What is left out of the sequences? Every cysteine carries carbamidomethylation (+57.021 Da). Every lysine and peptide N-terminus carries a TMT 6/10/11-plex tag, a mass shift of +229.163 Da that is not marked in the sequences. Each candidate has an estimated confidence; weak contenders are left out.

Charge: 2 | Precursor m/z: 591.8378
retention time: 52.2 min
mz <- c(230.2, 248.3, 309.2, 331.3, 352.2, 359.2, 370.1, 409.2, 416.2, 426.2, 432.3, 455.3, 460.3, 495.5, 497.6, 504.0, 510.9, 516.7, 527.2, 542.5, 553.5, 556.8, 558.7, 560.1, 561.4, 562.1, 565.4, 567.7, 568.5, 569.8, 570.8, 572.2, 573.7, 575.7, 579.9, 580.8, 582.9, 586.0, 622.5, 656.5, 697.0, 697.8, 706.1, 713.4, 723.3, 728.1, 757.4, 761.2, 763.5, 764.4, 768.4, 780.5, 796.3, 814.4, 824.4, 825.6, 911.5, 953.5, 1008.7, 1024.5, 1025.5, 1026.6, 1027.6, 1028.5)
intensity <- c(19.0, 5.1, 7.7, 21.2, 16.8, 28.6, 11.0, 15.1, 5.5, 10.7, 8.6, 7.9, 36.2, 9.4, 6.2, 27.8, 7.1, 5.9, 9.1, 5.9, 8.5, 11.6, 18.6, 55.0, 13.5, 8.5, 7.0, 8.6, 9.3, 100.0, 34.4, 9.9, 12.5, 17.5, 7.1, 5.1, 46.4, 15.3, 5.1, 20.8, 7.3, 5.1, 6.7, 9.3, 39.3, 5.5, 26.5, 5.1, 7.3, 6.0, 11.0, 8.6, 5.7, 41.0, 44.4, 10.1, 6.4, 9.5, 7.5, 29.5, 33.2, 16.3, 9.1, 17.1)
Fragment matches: 331.3 a1, 352.2 y3-NH3, 359.2 b1, 409.2 y4-NH3, 426.2 y4, 432.3 a2, 460.3 b2, 527.2 y5, 582.9 prec-H2O²⁺, 656.5 b4, 723.3 y7, 757.4 b5, 796.3 b6-H2O, 814.4 b6, 824.4 y8, 825.6 y8 isotope, 911.5 b7, 1008.7 b8
Interpretation: ETPVTGPPR
Conf.: very strong, 99%
Modified residues: only the fixed ones
Formula: C49[13C]4H88N13[15N]O16
Calculated mass: 1181.6607 Da
Error: +0.3 ppm
Backbone bonds with an ion: 7 of 8
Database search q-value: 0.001
Source protein: Palmitoyltransferase (PAPYR_4221, A0ABQ8UKT7)
Species: Paratrimastix pyriformis
Stretches of unproven order: P3-V4

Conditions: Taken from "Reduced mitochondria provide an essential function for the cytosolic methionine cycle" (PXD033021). Organism(s): Paratrimastix pyriformis. Recorded for this sample: material: cells; tmt channels: differential centrifugation subcellular fractions (LOPIT). Proteolytic enzyme: trypsin. Recorded with CID fragmentation (instrument: Orbitrap Fusion). Fragment masses are of low resolution, good to about 0.5 m/z.